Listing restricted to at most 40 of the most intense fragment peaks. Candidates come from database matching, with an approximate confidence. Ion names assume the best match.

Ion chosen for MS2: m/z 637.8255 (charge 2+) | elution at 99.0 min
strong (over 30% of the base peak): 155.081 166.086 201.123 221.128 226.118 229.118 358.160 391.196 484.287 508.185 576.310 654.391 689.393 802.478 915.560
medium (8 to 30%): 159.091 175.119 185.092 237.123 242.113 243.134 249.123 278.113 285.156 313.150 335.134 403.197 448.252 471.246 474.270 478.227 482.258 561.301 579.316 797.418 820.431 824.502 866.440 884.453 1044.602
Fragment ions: y1+ = 166.09; y2+ = 237.12; y4+ = 391.20; y5+ = 478.23; b2+ = 249.12; b4+ = 403.20; b8+ = 797.42; b9+ = 884.45; b9-H2O+ = 866.44; a2+ = 221.13; internal PGA = 226.12; internal SPG = 242.11; internal SPGA = 313.15; internal PPSLS = 482.26; internal PPPSLS = 579.32
Putative IDs: {"TFGPPPSLSPGAF": "very high"}
Modifications: none | Precursor mass error: +1.7 ppm | Intensity explained: 35% | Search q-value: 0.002

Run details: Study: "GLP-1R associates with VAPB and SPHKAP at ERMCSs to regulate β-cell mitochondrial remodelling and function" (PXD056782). The biological material was derived from Rattus norvegicus. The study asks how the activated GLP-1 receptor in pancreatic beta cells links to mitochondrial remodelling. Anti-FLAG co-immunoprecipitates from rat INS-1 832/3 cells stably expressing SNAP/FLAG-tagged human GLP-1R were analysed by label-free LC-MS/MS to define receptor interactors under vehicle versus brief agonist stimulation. Experimental condition: material: beta cell line (insulinoma cells); extract: anti-FLAG co-immunoprecipitate, on-bead tryptic digest. The proteins had been digested by trypsin. Precursors were fragmented using HCD; instrument: Q Exactive.